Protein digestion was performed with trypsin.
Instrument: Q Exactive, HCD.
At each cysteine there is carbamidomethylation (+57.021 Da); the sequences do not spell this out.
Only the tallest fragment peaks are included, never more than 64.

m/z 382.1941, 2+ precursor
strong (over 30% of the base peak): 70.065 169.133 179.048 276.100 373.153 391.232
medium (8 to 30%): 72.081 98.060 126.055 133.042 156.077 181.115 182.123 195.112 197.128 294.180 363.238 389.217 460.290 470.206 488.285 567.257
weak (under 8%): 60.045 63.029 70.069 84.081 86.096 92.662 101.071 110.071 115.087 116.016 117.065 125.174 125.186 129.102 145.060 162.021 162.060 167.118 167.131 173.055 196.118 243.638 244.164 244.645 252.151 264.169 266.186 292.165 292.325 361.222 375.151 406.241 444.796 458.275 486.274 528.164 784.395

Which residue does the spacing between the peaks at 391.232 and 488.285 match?
The gap comes to 97.053. The residue that fits is proline (P), residue mass 97.053.

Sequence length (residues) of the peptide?
Peptide length = 7 residues.

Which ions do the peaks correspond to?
{"y1 +C": 179.048, "y2 +P": 276.100, "y3 +P": 373.153, "y4 +P": 470.206, "y5 +P": 567.257, "b2 +VP": 197.128, "b3 +P": 294.180, "b4 +P": 391.232, "b5 +P": 488.285, "a2": 169.133, "a3": 266.186, "a4": 363.238, "a5": 460.290, "internal PP-CO": 167.118, "internal PP": 195.112, "internal PPP": 292.165, "internal PPPP": 389.217, "immonium P": 70.065, "immonium V": 72.081, "immonium C(cam)": 133.042}

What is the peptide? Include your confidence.
VPPPPPC [good]